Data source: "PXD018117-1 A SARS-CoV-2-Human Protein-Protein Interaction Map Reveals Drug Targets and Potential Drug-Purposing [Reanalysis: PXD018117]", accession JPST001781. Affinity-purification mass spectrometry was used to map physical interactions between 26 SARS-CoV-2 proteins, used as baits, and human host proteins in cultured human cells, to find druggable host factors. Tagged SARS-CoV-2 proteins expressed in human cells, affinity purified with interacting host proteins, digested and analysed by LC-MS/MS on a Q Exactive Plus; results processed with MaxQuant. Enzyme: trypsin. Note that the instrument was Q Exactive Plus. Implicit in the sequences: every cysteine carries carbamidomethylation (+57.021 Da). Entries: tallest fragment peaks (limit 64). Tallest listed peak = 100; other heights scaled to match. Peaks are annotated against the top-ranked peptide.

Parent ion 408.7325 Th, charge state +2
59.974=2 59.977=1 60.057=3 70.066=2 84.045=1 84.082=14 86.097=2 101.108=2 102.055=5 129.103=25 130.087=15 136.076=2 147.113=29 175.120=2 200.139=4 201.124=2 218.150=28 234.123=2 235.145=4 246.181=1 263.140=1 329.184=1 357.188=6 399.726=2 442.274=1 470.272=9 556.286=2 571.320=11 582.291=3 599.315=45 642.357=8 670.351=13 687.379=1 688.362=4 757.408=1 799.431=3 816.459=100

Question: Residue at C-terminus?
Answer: Lysine (K).

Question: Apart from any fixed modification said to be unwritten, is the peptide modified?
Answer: None.

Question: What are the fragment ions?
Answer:
| m/z | ion |
|---|---|
| 84.05 | immonium E-H2O |
| 84.08 | immonium K-NH3 |
| 86.10 | immonium L/I |
| 101.11 | immonium K |
| 102.06 | immonium E |
| 129.10 | y1-H2O |
| 130.09 | y1-NH3 |
| 147.11 | y1 |
| 200.14 | y2-H2O |
| 201.12 | y2-NH3 |
| 218.15 | y2 |
| 329.18 | y3-H2O |
| 357.19 | b3 |
| 399.73 | prec-H2O 2+ |
| 470.27 | b4 |
| 571.32 | a5 |
| 582.29 | b5-NH3 |
| 599.32 | b5 |
| 642.36 | a6 |
| 670.35 | b6 |
| 816.46 | prec |

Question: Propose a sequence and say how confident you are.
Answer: RAELEAK (prob. 0.98)

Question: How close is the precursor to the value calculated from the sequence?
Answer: Taking 408.7323 as the calculated m/z, the error equals +0.4 ppm.

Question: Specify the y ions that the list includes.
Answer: y1 and y2.

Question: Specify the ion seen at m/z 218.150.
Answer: Assignment for m/z 218.150: y2, i.e. the last 2 residues (AK), charge 1+.

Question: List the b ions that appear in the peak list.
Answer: b3, b4, b5 and b6.